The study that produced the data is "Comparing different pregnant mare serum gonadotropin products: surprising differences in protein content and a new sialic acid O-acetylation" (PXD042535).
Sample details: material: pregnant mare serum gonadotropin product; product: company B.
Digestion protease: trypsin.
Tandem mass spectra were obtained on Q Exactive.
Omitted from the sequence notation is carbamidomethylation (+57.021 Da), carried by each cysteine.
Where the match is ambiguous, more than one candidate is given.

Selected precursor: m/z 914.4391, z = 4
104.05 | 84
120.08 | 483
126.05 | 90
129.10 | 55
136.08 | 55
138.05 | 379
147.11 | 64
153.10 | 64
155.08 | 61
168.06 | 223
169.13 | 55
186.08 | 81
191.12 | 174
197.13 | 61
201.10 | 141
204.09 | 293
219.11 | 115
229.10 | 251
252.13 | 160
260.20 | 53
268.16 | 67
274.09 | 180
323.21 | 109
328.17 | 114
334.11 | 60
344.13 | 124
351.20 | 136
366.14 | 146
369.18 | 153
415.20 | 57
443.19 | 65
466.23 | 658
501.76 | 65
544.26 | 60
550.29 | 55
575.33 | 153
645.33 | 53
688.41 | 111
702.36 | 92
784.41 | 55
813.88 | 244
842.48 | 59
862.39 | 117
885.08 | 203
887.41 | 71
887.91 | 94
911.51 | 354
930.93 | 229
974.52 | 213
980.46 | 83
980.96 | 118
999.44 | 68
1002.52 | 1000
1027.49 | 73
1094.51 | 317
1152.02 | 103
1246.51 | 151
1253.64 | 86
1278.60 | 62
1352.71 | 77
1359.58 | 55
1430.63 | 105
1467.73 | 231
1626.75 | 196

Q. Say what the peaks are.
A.
147.11,y1
260.20,y2
645.33,y5
702.36,y6
862.39,y7
999.44,y8
1246.51,y10
1359.58,y11
1430.63,y12
1626.75,y14
813.88,y14^2
887.41,y15^2
930.93,y16^2
980.46,y17^2
1094.51,y19^2
1152.02,y20^2
1278.60,y23^2
885.08,y24^3
219.11,b2
575.33,b5
688.41,b6
842.48,b8
1002.52,b9
501.76,b9^2
550.29,b10^2
1253.64,b12
1352.71,b13
1467.73,b14
129.10,y1-18
191.12,a2
974.52,a9
155.08,int. PG
169.13,int. PV-28
197.13,int. PV
201.10,int. PM-28
229.10,int. PM
252.13,int. PPG
268.16,int. LPG
328.17,int. PMV
344.13,int. DPM
351.20,int. PPGV
369.18,int. PGVD
415.20,int. PMVS
443.19,int. VDPM
466.23,int. PPGVD
104.05,M immonium
120.08,F immonium
887.91,y15^2 iso1
980.96,y17^2 iso1

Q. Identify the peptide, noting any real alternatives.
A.
1. FASIRLPGCPPGVDPMVSFPVALSCHCGPCQIK 99%

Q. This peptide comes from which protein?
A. Lutropin/choriogonadotropin subunit beta (LHB, P08751), residues 84 to 116; it is shared, with other genes numbering 1.

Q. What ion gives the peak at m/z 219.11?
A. Ion b2 is the peak at m/z 219.11: the first 2 residues (FA), charge 1+.

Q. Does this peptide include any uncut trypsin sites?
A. missed=1; after R5.

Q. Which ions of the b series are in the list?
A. b2, b5, b6, b8, b9, b10, b12, b13 and b14.